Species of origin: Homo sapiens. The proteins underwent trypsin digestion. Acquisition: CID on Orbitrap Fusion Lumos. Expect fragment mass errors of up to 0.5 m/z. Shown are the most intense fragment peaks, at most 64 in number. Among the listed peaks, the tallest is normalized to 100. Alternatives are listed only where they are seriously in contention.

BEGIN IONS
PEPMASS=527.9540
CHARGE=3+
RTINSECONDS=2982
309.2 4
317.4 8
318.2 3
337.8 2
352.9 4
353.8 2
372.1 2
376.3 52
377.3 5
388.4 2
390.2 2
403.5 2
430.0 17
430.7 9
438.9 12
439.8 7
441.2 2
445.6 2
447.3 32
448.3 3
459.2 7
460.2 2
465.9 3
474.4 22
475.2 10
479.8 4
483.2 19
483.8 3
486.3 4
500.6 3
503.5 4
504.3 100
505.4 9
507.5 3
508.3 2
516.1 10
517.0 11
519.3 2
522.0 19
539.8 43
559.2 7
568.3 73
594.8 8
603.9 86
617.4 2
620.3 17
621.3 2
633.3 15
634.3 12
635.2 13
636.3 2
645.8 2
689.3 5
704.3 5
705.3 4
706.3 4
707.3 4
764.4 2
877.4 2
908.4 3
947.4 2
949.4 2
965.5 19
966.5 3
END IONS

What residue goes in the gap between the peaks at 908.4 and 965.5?
The interval measures 57.1 and matches glycine (G), residue mass 57.0.

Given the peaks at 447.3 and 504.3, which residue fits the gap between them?
The residue mass of glycine (G) is 57.0, which matches the gap of 57.0.

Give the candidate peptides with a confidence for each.
(tmt)-M(ox)GWSGSGGLGAK(tmt) - very strong, 99%

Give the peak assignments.
309.2 = y4(2+), 376.3 = y1, 447.3 = y2, 448.3 = y2 isotope, 474.4 = b8-H2O(2+), 483.2 = b8(2+), 486.3 = y3-H2O, 504.3 = y3, 505.4 = y3 isotope, 522.0 = prec-H2O(3+), 539.8 = b9(2+), 568.3 = b10(2+), 617.4 = y4, 620.3 = b3, 621.3 = b3 isotope, 689.3 = b4-H2O, 707.3 = b4, 764.4 = b5, 908.4 = b7, 947.4 = b8-H2O, 965.5 = b8, 966.5 = b8 isotope

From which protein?
Calcium homeostasis endoplasmic reticulum protein (CHERP, Q8IWX8), residues 852 to 863.

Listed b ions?
b3, b4, b5, b7, b8, b9 and b10.

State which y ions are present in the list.
y1, y2, y3 and y4.

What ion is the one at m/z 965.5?
That peak, m/z 965.5, is b8: the first 8 residues (MGWSGSGG), charge 1+.